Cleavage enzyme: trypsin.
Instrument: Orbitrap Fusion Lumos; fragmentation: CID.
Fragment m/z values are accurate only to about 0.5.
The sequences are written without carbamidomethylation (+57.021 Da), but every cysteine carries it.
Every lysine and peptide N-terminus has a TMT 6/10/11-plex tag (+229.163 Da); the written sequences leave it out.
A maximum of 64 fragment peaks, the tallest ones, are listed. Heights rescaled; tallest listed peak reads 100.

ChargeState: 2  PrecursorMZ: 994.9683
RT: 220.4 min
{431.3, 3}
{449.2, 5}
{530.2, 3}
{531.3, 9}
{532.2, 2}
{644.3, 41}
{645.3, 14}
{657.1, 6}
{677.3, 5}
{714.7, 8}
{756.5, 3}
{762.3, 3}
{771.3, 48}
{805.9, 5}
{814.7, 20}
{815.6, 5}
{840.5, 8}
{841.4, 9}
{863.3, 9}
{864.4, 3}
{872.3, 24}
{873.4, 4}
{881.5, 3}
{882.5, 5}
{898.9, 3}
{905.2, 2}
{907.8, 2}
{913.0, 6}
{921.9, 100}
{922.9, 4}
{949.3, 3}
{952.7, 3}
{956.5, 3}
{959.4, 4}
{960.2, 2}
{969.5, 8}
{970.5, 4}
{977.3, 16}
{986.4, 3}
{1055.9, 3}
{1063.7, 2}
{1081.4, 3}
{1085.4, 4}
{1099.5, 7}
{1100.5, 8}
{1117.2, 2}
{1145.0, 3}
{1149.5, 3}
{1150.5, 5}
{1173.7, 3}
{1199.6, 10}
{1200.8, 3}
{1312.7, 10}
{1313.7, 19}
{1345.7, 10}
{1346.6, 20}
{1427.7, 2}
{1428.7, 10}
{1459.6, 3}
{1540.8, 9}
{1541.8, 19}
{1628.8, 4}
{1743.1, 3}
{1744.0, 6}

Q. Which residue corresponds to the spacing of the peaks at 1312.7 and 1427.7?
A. A gap of 115.0 fits aspartate (D), residue mass 115.0.

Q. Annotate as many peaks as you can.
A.
431.3,y4-H2O
449.2,y4
531.3,b3
532.2,b3 iso1
644.3,b4
645.3,b4 iso1
677.3,y6
840.5,b6
969.5,b7
970.5,b7 iso1
1149.5,y10
1199.6,b9
1312.7,b10
1345.7,y12
1427.7,b11
1540.8,b12

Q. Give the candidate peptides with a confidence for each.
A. DGELPVEDDIDLSDVE
Match confidence: 0.99
Other contenders: none

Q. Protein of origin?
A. Protein disulfide-isomerase A6 (Pdia6, Q63081), residues 416 to 431 (not unique: other genes encoding it, 1).

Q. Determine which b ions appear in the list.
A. b3, b4, b6, b7, b9, b10, b11 and b12.

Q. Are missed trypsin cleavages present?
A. The peptide contains none.

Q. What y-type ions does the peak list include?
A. y4, y6, y10 and y12.